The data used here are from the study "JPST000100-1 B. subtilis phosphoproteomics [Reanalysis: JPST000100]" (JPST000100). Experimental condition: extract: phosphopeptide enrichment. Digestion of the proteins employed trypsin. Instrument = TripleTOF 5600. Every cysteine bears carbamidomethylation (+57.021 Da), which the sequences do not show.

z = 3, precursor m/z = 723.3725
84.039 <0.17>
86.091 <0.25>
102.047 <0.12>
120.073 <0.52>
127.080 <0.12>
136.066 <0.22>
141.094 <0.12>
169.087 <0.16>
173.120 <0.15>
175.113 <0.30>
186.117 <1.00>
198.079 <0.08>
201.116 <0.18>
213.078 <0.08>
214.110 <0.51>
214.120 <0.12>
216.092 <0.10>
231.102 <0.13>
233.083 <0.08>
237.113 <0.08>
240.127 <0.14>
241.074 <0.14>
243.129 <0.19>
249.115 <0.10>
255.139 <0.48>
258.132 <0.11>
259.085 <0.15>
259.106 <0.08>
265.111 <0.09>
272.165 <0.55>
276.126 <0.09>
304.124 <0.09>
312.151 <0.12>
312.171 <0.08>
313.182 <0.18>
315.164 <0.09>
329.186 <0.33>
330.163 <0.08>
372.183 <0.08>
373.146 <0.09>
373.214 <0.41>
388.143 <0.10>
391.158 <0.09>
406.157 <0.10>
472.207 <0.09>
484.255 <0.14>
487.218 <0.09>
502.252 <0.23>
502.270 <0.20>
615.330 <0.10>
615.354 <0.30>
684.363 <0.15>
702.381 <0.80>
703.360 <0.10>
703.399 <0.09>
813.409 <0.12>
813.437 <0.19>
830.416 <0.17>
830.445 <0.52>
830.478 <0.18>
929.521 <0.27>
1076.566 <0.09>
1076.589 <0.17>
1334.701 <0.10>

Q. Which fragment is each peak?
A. y6 702.381, y7 830.445, y3 373.214, QSL internal 329.186, y5 615.354, y8 929.521, y4 502.270, b3 313.182, y6-H2O 684.363, y4-H2O 484.255, b2 214.120, y7-NH3 813.409, y9 1076.566

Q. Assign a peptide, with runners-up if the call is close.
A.
1. NVVGTYSIEEFVQSLETPR (prob. 0.99)

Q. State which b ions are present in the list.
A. b2 and b3.